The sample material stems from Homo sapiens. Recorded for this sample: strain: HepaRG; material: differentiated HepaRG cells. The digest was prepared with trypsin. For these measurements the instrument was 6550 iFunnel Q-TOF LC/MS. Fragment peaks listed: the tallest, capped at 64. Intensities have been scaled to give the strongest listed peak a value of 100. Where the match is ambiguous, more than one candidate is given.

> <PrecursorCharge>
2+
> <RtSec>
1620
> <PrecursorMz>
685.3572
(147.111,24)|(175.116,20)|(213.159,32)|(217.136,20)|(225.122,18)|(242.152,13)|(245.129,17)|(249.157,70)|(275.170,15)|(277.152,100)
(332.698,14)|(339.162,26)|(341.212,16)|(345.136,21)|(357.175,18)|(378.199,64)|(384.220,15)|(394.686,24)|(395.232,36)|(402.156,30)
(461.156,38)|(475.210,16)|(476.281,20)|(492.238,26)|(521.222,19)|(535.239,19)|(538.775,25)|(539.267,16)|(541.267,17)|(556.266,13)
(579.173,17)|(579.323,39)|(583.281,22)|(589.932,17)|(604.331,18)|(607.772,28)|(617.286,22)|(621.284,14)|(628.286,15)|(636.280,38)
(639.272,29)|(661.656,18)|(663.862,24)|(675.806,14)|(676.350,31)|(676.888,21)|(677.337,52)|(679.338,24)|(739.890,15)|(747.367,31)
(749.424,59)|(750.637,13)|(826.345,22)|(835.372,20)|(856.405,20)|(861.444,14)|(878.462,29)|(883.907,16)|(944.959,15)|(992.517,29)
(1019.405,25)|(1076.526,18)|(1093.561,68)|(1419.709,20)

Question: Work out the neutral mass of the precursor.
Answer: With 1.00728 as the proton mass, (m/z − 1.00728) × 2 = 1368.700 Da.

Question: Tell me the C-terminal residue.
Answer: That is arginine (R).

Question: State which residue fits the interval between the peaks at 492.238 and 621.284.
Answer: Spacing 129.046 -> glutamate (E), residue mass 129.043.

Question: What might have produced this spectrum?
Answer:
  YLTNEGIQYLR: 99%

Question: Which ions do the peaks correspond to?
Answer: y1 = 175.12, a2 = 249.16, b2 = 277.15, internal-TNE = 345.14, b3 = 378.20, internal-TNEG = 402.16, b4-NH3 = 475.21, b4 = 492.24, y9-NH3++ = 538.78, y4 = 579.32, b5 = 621.28, parent-H2O++ = 676.35, y6 = 749.42, y7-NH3 = 861.44, y7 = 878.46, y8 = 992.52, y9-NH3 = 1076.53, y9 = 1093.56

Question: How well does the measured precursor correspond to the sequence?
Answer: theoretical_mz=685.3592; error=-2.9 ppm.

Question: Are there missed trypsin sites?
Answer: Zero missed sites.

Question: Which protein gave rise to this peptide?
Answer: Small ribosomal subunit protein eS10 (RPS10, P46783), residues 70 to 80.